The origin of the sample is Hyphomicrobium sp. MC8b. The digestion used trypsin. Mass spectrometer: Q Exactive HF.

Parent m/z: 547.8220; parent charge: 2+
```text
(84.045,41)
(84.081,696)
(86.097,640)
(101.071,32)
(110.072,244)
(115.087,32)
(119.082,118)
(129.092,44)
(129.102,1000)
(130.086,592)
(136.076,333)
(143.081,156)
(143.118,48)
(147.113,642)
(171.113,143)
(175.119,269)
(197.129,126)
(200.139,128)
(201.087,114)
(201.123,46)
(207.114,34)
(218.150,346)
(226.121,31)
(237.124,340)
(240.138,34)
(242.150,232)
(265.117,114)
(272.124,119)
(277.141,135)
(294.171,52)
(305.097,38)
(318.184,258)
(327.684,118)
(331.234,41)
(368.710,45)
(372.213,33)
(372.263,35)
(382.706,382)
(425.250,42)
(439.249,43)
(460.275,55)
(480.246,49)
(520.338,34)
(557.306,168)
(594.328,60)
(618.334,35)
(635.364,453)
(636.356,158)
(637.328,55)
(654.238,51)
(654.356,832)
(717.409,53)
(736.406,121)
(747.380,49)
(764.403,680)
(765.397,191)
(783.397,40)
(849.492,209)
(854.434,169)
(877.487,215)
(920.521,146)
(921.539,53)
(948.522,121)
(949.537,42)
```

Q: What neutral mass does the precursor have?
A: A neutral mass of 1093.629 Da follows from (m/z − 1.00728) × 2.

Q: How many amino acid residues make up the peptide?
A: Peptide length = 9 residues.

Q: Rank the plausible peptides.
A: HRLLDELAK
Confidence: probable
Alternative assignments: HRLIDELAK (unlikely)
Leucine and isoleucine cannot be told apart here.

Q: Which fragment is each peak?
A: 84.045 -> immonium E-H2O | 84.081 -> immonium K-NH3 | 86.097 -> immonium L/I | 110.072 -> immonium H | 129.102 -> y(1)-H2O | 130.086 -> y(1)-NH3 | 147.113 -> y(1) | 200.139 -> y(2)-H2O | 201.123 -> y(2)-NH3 | 218.150 -> y(2) | 277.141 -> b(2)-NH3 | 294.171 -> b(2) | 318.184 -> b(5)^2 | 331.234 -> y(3) | 382.706 -> b(6)^2 | 439.249 -> b(7)^2 | 460.275 -> y(4) | 520.338 -> b(4) | 618.334 -> b(5)-NH3 | 635.364 -> b(5) | 736.406 -> a(6) | 747.380 -> b(6)-NH3 | 764.403 -> b(6) | 849.492 -> a(7) | 877.487 -> b(7) | 948.522 -> b(8)

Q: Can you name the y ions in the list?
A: y1, y2, y3 and y4.

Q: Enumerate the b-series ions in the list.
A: b2, b4, b5, b6, b7 and b8.

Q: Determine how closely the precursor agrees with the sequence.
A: Computed m/z 547.8195, giving +4.6 ppm error.